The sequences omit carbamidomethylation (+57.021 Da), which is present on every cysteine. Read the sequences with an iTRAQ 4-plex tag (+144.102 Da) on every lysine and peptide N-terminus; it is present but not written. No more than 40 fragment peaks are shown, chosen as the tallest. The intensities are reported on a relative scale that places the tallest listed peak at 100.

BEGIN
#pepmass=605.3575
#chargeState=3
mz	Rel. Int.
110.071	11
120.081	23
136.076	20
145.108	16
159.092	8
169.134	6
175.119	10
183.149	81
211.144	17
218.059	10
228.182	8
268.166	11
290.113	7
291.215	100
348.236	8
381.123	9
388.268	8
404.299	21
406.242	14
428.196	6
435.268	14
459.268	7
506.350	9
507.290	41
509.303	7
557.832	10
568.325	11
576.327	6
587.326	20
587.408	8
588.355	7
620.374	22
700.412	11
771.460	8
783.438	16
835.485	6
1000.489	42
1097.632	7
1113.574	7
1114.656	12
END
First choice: QSVQIPVFVMIRPR, probability 0.90
Calculated mass: 1813.0518 Da | Error: -0.6 ppm | From protein: Copper homeostasis protein cutC homolog (Cutc, Q9D8X1) | Location: 71-84 | Protein's organism: Mus musculus | Observed mass: 1813.051 Da
Annotation:
m/z 120.081: imm. F
m/z 145.108: tag ion
m/z 175.119: y1
m/z 459.268: b3
m/z 509.303: y8^2+
m/z 557.832: y9^2+
m/z 587.326: b4
m/z 700.412: b5
m/z 771.460: y6
m/z 1097.632: y9-NH3
m/z 1114.656: y9

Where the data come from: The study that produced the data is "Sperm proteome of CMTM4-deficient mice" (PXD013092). organism=Mus musculus. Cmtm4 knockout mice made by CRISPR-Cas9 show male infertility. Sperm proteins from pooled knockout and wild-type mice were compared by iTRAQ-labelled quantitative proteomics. The enzyme used for digestion was trypsin. The instrument was Q Exactive.